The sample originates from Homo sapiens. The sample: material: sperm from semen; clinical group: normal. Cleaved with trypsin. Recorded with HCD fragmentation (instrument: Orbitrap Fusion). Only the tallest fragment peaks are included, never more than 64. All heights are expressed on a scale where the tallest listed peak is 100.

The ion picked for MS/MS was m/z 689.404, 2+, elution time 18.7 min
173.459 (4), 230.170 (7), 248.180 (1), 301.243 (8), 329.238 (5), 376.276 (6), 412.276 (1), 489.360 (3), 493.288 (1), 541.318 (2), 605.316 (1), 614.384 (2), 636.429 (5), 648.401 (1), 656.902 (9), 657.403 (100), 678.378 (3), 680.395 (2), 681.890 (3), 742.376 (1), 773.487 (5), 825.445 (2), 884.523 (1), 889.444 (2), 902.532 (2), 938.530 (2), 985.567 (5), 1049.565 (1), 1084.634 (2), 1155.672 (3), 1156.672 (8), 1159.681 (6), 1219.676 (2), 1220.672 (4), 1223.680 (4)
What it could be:
* [+229.1629]-VM[+15.9949]EHFIK[+229.1629] (very high, 99%)
Formula: C58[13C]8H106N12[15N]2O15S; Backbone bonds with an ion: 6 of 6; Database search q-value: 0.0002; Protein match: Endoplasmic reticulum chaperone BiP (HSPA5, P11021); Protein's organism: Homo sapiens; Precursor neutral mass: 1376.793 Da; Stretches of unproven order: none
Assigned peaks: 230.170: tag ion, 301.243: a1, 329.238: b1, 376.276: y1, 412.276: b2-CH4SO, 489.360: y2, 541.318: b3-CH4SO, 605.316: b3, 636.429: y3, 657.403: prec-CH4SO 2+, 678.378: b4-CH4SO, 680.395: prec-H2O 2+, 742.376: b4, 773.487: y4, 825.445: b5-CH4SO, 884.523: y5-H2O, 889.444: b5, 902.532: y5, 938.530: b6-CH4SO, 985.567: y6-CH4SO, 1049.565: y6